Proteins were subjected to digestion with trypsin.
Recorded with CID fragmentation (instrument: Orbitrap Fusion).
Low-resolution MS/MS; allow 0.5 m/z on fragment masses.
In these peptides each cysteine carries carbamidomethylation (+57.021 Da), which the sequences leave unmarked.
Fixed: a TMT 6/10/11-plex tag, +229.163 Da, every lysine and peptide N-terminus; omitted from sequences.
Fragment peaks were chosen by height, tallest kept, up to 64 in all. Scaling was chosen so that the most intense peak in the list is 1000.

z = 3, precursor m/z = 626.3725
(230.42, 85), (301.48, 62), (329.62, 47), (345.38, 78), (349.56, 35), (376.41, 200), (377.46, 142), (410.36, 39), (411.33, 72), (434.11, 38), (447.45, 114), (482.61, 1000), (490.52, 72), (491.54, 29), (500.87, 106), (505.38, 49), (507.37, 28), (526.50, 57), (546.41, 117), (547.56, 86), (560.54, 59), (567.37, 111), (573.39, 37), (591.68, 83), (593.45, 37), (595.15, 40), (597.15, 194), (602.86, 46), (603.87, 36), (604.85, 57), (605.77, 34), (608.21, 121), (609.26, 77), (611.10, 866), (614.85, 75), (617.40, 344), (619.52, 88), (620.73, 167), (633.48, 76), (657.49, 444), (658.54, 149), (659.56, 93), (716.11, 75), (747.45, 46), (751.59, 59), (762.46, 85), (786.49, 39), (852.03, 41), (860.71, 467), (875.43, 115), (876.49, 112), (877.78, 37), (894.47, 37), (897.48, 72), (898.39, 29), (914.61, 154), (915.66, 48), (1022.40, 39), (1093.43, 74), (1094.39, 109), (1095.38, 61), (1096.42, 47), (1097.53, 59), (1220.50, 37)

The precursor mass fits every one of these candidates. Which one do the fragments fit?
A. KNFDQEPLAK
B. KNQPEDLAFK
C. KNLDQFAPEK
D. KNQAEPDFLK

Answer A: KNFDQEPLAK.

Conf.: 95%
Peak labels:
y1 376.41
y2 447.45
b4^2+ 482.61
b5^2+ 546.41
y3 560.54
b6^2+ 611.10
parent-18^3+ 620.73
y4 657.49
y4 13C 658.54
b8^2+ 716.11
b9^2+ 751.59
y5 786.49
y6 914.61
y6 13C 915.66